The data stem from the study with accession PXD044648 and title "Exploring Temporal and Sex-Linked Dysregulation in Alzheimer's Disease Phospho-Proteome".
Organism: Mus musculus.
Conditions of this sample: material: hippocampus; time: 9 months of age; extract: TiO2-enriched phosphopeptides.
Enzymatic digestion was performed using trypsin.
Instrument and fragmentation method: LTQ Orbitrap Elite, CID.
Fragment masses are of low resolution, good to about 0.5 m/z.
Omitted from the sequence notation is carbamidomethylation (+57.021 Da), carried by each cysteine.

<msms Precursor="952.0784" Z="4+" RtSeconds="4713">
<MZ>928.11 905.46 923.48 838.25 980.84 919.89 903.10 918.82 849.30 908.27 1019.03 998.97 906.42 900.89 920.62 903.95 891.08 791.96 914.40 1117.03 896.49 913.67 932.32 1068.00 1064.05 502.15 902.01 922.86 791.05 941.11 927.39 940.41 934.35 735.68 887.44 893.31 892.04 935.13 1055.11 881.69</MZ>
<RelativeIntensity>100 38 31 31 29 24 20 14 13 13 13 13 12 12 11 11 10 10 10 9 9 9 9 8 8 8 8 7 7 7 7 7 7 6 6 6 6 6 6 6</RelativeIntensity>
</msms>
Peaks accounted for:
m/z 998.97: y17^2+
m/z 905.46: b16^2+
m/z 1068.00: b19^2+
m/z 1064.05: y19-H3PO4^2+
m/z 896.49: b16-H2O^2+
Putative IDs:
* FSEMMDHMGGDEDVDLPEVDGADDDS(+79.97)QDS(+79.97)DDEK (low, 45%)
* FS(+79.97)EMMDHMGGDEDVDLPEVDGADDDSQDS(+79.97)DDEK (very low, 5%)
* FS(+79.97)EMMDHMGGDEDVDLPEVDGADDDS(+79.97)QDSDDEK (very low, 5%)
Too few site-determining ions to place the modification firmly.